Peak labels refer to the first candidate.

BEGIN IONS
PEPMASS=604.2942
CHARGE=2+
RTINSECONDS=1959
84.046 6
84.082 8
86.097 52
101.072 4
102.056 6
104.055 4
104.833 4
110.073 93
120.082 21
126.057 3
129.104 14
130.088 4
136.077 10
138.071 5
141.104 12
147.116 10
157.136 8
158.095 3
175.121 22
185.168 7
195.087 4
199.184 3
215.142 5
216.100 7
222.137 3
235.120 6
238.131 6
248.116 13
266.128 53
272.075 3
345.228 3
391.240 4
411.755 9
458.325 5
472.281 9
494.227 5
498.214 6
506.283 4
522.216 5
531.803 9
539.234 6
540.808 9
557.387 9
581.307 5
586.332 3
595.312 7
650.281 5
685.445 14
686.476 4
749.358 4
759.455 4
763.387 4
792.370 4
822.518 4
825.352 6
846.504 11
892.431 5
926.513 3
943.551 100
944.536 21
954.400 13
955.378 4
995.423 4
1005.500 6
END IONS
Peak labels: 84.046: immonium E-H2O | 86.097: immonium L/I | 101.072: immonium Q | 102.056: immonium E | 104.055: immonium M | 158.095: y1-NH3 | 175.121: y1 | 763.387: y6 | 892.431: y7 | 1005.500: y8
Best match: DSLEDLQMTR (0.40)
Observed mass: 1206.574 Da

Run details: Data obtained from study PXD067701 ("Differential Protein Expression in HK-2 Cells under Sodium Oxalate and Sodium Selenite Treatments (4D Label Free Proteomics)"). Species sampled: Homo sapiens. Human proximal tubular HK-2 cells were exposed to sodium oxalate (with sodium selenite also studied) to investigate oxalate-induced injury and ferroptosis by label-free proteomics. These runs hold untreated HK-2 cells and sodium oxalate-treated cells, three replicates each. The sample: strain: HK-2; material: cells. Cleaved with trypsin. Acquisition details: instrument Q Exactive, fragmentation HCD.